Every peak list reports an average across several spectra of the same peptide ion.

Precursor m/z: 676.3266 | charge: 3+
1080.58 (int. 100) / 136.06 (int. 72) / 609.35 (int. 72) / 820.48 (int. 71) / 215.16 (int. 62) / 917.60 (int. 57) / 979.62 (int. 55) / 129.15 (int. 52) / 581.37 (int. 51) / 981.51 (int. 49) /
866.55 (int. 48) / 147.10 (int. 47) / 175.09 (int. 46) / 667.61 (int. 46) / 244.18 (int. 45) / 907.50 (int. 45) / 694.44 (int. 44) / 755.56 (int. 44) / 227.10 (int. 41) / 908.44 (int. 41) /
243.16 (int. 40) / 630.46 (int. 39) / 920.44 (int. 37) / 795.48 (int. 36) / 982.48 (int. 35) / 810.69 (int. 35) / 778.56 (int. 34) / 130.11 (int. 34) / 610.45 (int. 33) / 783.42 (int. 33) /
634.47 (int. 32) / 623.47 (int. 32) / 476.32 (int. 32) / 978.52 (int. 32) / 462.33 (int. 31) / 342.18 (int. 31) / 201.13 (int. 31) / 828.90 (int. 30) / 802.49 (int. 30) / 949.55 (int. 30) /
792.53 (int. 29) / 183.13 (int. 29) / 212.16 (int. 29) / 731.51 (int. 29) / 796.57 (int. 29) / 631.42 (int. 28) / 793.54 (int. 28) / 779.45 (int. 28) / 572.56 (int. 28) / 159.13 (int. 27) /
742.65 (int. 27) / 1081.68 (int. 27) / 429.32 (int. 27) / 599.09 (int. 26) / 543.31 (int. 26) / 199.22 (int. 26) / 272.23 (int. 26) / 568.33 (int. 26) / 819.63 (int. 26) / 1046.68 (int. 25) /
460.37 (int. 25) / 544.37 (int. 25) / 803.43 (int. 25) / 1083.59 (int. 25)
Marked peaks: {"y1 +R": 175.09, "y4 +SLT": 476.32, "y5 +M[Oxidation]": 623.47, "y6 +A": 694.44, "y7 +T": 795.48, "y8 +A": 866.55, "y9 +D": 981.51, "b5": 609.35, "b7 +PN": 820.48, "b8 +P": 917.60, "b9 +E": 1046.68, "b10++ +D": 581.37, "b12++ +AT": 667.61, "b7-H2O": 802.49, "b10-H2O++": 572.56, "b5 iso1": 610.45, "y9 iso1": 982.48}
Candidates: {"FPNHIPNPEDATAM[Oxidation]SLTR": "near certain"}
Modified residues: oxidation on M14
Molecular formula: C87H135N25O29S
Backbone bonds with an ion: 10 of 17

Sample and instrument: The specimen is from Zea mays. Fragmented by HCD. Low-resolution MS/MS; allow 0.5 m/z on fragment masses.